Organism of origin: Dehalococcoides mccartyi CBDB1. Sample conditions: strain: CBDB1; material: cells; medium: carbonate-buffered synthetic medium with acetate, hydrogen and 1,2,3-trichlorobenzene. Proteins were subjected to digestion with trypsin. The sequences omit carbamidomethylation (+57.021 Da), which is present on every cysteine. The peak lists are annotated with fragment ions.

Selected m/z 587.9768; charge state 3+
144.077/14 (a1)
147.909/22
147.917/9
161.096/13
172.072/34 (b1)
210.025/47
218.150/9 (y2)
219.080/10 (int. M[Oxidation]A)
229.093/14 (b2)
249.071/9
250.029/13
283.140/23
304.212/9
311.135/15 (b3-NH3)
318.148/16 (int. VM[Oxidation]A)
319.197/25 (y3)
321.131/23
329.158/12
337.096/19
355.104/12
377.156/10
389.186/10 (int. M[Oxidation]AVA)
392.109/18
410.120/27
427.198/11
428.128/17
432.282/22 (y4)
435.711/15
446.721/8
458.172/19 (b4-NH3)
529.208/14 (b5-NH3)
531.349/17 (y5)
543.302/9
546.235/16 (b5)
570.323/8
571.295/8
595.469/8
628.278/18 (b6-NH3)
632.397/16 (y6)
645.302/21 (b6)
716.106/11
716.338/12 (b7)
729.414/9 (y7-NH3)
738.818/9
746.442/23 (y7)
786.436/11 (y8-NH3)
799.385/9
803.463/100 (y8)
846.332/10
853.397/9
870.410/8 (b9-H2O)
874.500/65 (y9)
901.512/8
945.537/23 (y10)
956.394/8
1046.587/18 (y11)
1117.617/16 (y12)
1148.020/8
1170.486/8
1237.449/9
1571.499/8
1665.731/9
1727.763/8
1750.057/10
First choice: [Carbamyl]-QGVM[Oxidation]AVATAAGNTVITAK 85%
Error: -0.3 ppm; Cleavages seen: 14 of 17; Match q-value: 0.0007; Source protein: Conserved domain protein (cbdbA1368, A0A916NZY3); Protein positions: 241-258; Residues the ladder does not order: V3-A5, A17-K18